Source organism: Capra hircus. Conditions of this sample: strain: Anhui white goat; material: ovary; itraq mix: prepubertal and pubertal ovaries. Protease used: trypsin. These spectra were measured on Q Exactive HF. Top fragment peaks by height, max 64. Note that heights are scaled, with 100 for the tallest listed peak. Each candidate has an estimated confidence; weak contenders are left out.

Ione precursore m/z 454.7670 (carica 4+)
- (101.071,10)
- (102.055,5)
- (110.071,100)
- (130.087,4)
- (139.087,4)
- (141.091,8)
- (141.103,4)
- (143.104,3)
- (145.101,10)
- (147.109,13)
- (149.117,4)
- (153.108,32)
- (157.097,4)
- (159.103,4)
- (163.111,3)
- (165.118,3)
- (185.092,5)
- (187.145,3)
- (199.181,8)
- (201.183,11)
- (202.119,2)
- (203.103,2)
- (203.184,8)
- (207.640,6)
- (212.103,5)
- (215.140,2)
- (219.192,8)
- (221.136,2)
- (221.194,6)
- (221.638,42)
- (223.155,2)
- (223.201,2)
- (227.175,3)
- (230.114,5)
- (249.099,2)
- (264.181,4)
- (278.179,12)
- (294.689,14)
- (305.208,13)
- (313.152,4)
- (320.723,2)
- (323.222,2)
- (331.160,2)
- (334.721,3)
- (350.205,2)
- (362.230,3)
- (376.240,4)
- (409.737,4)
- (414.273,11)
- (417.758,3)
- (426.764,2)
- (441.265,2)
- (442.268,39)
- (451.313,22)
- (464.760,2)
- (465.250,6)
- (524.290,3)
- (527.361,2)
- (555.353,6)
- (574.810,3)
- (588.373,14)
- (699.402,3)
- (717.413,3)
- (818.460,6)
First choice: [+304.2054]-HLITTQTEHK[+304.2054], firm
Modifications: an iTRAQ 8-plex tag on the N-terminus and an iTRAQ 8-plex tag on K10
Monoisotopic mass: 1815.0464 Da
Precursor error: -4.1 ppm
Intensity explained: 68%
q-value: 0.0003
Annotated peaks: 110.071 imm(H); 221.638 b1²⁺; 442.268 b1; 451.313 y1; 294.689 y2²⁺; 588.373 y2; 305.208 intact tag; 278.179 b2²⁺; 414.273 a1; 101.071 imm(Q); 199.181 internal-LI-CO; 818.460 y4; 465.250 y5-NH3²⁺; 555.353 b2; 185.092 internal-TT-H2O; 230.114 internal-TQ; 212.103 internal-TQ-H2O; 102.055 imm(E); 409.737 y4²⁺; 376.240 b4-H2O²⁺; 334.721 b3²⁺; 524.290 y6²⁺; 699.402 y3-H2O; 574.810 y7²⁺; 227.175 internal-LI; 717.413 y3; 203.103 internal-TT; 202.119 internal-TQ-CO; 464.760 y5-H2O²⁺; 426.764 b5-H2O²⁺; 527.361 a2; 350.205 y3-H2O²⁺; 331.160 internal-TTQ